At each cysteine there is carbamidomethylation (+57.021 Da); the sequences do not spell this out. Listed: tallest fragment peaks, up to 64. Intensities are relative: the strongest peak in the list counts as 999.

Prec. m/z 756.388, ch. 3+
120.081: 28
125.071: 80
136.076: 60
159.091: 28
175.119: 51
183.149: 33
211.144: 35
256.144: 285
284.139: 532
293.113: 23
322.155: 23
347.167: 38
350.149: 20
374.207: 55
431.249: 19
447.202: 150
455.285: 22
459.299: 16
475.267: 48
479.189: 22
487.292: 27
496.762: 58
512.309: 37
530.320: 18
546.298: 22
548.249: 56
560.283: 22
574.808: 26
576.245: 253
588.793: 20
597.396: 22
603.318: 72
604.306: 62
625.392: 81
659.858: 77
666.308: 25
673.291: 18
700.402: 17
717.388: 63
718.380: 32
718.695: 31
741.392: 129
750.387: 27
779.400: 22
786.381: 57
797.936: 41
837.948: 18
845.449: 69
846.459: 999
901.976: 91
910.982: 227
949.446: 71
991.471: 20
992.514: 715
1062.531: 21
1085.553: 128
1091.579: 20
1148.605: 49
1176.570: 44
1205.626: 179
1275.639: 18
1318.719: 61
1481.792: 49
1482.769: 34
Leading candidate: PWYEPIYLGGVFQLEKGDR
Probability correct: 99%
Mods: none
Share of listed intensity explained: 90%
Backbone bonds with an ion: 17 of 18
Measured neutral mass: 2266.142 Da
Residues the ladder does not order: G17-D18
What each peak is:
mz,ion
120.081,immonium F
136.076,immonium Y
159.091,immonium W
175.119,y1
183.149,int(PI-CO)
211.144,int(PI)
256.144,a2
284.139,b2
293.113,int(YE)
322.155,int(WY-CO)
347.167,y3
350.149,int(WY)
374.207,int(PIY)
447.202,b3
475.267,y4
479.189,int(WYE)
487.292,int(PIYL)
496.762,y8++
546.298,y9++
548.249,a4
574.808,y10++
576.245,b4
603.318,y11++
604.306,y5
659.858,y12++
673.291,b5
717.388,y6
741.392,y13++
750.387,p-H2O+++
786.381,b6
797.936,y14++
837.948,y15-NH3++
845.449,y7
846.459,y15++
901.976,y16-H2O++
910.982,y16++
949.446,b7
992.514,y8
1062.531,b8
1085.553,y18++
1091.579,y9
1148.605,y10
1176.570,b10
1205.626,y11
1275.639,b11
1318.719,y12

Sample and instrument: The sample: run type: standard. The peptide ions were fragmented by HCD. The sample consists of synthetic peptides.